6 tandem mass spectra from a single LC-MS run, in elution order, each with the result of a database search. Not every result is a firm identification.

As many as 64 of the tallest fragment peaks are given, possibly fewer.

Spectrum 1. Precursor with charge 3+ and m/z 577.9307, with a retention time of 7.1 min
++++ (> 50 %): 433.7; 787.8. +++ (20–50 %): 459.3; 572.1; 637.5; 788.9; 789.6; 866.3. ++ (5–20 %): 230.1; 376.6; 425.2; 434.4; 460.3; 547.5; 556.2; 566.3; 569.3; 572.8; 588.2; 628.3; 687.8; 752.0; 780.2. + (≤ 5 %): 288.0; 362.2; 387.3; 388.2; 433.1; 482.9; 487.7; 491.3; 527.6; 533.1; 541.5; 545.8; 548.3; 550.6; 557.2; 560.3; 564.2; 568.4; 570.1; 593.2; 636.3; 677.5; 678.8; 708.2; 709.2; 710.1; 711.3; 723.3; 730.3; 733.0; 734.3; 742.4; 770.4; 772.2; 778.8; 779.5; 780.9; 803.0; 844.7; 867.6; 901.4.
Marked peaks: 433.7 y2; 459.3 b3; 460.3 b3 M+1; 491.3 y6²⁺; 572.1 p-H2O³⁺; 572.8 y7²⁺; 588.2 b4; 637.5 y8²⁺; 678.8 b10²⁺; 844.7 y5
Suggested sequence: [+229.1629]-GGDEYDNHC[+57.0215]GK[+229.1629] + a sodium ion in place of a proton (+21.982 Da) (site open) (good, 90%)

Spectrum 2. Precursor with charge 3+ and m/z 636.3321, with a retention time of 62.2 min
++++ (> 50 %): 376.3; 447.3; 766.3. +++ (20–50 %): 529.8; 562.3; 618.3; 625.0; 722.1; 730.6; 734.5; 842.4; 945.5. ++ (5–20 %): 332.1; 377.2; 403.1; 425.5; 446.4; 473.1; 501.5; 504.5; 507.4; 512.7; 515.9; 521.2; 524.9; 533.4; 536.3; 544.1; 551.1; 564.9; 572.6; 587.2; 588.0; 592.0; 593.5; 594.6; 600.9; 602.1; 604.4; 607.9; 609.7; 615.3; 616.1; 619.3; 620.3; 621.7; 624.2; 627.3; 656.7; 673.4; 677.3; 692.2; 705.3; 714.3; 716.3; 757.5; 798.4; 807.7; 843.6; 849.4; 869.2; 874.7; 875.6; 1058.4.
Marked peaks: 376.3 y1; 377.2 y1 M+1; 425.5 y6²⁺; 447.3 y2; 529.8 b7²⁺; 533.4 y8²⁺; 562.3 y3; 587.2 b8²⁺; 616.1 b9²⁺; 673.4 b10²⁺; 677.3 y4; 714.3 b4; 716.3 y5-H2O; 734.5 y5; 757.5 b12-H2O²⁺; 766.3 b12²⁺; 842.4 b5; 849.4 y6; 945.5 b6; 1058.4 b7
Suggested sequence: [+229.1629]-ELELQCLDGDDAK[+229.1629] (firm, 99%)
Chemical formula: C75[13C]8H137N17[15N]2O29S | Monoisotopic mass: 1905.9759 Da | Mass error: -0.8 ppm | Matched intensity: 50% | Backbone bonds with an ion: 9 of 12

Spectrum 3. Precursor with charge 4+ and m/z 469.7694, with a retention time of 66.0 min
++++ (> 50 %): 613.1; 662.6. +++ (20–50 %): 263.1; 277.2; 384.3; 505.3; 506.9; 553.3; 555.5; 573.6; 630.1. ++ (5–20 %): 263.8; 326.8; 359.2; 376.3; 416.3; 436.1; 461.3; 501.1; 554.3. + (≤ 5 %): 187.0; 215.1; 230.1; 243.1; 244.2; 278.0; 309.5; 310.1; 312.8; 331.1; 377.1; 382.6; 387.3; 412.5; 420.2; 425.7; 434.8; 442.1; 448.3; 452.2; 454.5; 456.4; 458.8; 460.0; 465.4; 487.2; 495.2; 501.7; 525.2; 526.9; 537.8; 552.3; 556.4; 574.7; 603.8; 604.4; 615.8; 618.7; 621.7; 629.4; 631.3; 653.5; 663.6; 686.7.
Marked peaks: -
Suggested sequence: unassigned

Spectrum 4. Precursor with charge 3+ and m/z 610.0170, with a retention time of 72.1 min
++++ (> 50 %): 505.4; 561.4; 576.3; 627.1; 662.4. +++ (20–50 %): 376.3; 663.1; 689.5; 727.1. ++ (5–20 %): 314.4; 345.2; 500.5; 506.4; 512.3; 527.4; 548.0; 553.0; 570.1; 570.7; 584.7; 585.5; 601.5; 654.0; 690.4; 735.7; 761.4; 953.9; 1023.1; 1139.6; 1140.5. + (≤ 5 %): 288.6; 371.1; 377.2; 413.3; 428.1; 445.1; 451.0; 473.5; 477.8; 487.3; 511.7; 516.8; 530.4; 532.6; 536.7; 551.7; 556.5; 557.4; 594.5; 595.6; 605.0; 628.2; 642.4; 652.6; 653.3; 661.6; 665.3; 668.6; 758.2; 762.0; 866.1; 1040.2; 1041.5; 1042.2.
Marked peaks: 345.2 y4²⁺; 376.3 y1; 377.2 y1 M+1; 487.3 y2-H2O; 505.4 y2; 506.4 y2 M+1; 530.4 y8²⁺; 561.4 b12-H2O²⁺; 570.7 b12²⁺; 576.3 y3; 627.1 b13²⁺; 662.4 b14²⁺; 689.5 y4; 690.4 y4 M+1; 727.1 b15²⁺; 1139.6 b12
Suggested sequence: SAGPQSQLLASVIAEK[+229.1629] (firm, 99%)
Chemical formula: C77[13C]4H139N20[15N]O26 | Monoisotopic mass: 1827.0305 Da | Mass error: -0.7 ppm | Matched intensity: 65% | Backbone bonds with an ion: 5 of 15

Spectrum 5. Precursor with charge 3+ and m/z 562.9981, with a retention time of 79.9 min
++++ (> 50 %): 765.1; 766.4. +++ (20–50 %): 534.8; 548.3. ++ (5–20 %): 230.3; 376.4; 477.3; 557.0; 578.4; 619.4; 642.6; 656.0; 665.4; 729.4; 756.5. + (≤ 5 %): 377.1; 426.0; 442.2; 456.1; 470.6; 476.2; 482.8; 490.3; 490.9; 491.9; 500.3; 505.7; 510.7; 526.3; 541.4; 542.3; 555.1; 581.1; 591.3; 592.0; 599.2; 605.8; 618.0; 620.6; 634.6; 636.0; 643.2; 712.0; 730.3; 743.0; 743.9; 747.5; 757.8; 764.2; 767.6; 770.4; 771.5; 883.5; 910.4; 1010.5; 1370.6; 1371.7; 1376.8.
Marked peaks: -
Suggested sequence: unassigned

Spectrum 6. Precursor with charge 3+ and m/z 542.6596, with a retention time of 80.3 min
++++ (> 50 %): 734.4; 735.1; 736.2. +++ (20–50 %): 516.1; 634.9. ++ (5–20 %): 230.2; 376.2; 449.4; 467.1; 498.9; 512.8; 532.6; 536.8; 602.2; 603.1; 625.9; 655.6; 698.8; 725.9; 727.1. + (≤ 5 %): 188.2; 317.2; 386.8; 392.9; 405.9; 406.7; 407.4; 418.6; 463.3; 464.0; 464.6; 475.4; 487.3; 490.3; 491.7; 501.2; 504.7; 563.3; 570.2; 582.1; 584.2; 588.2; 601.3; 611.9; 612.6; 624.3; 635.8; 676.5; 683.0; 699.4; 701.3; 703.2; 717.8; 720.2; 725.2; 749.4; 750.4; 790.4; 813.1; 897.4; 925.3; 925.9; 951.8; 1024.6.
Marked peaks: -
Suggested sequence: no reliable match

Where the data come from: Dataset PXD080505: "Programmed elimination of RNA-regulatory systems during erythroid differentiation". Organisms in this study: Homo sapiens and Mus musculus. The digesting enzyme was trypsin. Which fragmentation method? CID. Fragments were measured at unit resolution, so match them within 0.5 m/z.